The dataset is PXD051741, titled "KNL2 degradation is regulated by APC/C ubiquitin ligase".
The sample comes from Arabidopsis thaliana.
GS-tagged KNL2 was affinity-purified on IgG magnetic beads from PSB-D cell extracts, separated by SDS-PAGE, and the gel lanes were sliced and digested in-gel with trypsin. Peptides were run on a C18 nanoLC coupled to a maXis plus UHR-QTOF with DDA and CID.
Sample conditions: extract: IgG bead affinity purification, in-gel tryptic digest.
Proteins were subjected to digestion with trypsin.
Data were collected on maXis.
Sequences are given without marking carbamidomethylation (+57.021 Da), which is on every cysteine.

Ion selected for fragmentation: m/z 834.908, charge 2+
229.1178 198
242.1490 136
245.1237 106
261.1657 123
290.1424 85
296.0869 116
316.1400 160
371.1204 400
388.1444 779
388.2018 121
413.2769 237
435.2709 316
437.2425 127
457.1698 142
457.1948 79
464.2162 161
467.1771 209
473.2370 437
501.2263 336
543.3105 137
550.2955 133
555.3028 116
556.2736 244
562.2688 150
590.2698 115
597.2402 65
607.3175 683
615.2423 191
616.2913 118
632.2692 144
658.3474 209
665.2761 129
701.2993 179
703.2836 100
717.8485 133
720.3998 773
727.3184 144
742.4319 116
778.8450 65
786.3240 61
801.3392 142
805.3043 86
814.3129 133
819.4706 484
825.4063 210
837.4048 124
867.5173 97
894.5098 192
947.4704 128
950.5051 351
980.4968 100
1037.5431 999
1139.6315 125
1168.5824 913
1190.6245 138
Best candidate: NASDIMSMVLGDLFR, probability 99%
Elemental formula: C71H117N19O23S2
Monoisotopic mass: 1667.8011 Da
Intensity explained: 58%
Cleavages seen: 9 of 14
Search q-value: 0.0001
Residues whose order the peaks leave open: N1-D4, L13-R15
Peak annotations: 229.1178 [int. DI], 245.1237 [a_3], 371.1204 [b_4-NH3], 388.1444 [b_4], 435.2709 [y_3], 473.2370 [a_5], 501.2263 [b_5], 550.2955 [y_4], 607.3175 [y_5], 615.2423 [b_6-NH3], 632.2692 [b_6], 720.3998 [y_6], 819.4706 [y_7], 950.5051 [y_8], 1037.5431 [y_9], 1168.5824 [y_10]